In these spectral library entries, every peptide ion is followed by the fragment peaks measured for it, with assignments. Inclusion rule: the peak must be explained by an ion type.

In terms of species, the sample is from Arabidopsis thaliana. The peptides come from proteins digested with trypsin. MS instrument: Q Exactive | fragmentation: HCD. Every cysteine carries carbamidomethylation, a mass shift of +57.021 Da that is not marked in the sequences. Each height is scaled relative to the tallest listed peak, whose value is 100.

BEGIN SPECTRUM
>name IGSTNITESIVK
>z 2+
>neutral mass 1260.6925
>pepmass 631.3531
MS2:
1148.618 = 48 <y11+>
1091.583 = 10 <y10+>
1004.555 = 17 <y9+>
903.521 = 35 <y8+>
789.475 = 44 <y7+>
676.388 = 100 <y6+>
575.342 = 26 <y5+>
456.208 = 12 <b5-NH3+>
446.298 = 37 <y4+>
431.212 = 18 <internal ITES>
359.263 = 8 <y3+>
329.181 = 7 <internal TNI>
318.130 = 12 <internal TES>
300.120 = 16 <internal TES-H2O>
258.145 = 11 <b3+>
246.181 = 39 <y2+>
240.134 = 13 <b3-H2O+>
231.098 = 8 <internal TE>
228.134 = 15 <internal NI>
216.098 = 15 <internal TN>
215.139 = 28 <internal IT>
201.123 = 17 <internal SI>
200.140 = 13 <internal NI-CO>
189.087 = 15 <internal ST>
183.112 = 20 <internal SI-H2O>
173.129 = 21 <internal SI-CO>
171.113 = 79 <b2+>
171.077 = 20 <internal ST-H2O>
161.092 = 12 <internal ST-CO>
147.113 = 53 <y1+>
145.060 = 12 <internal GS>
143.118 = 23 <a2+>
130.087 = 30 <y1-NH3+>
129.103 = 38 <y1-H2O+>
102.056 = 9 <immonium E>
87.056 = 16 <immonium N>
END SPECTRUM
Probability: 99%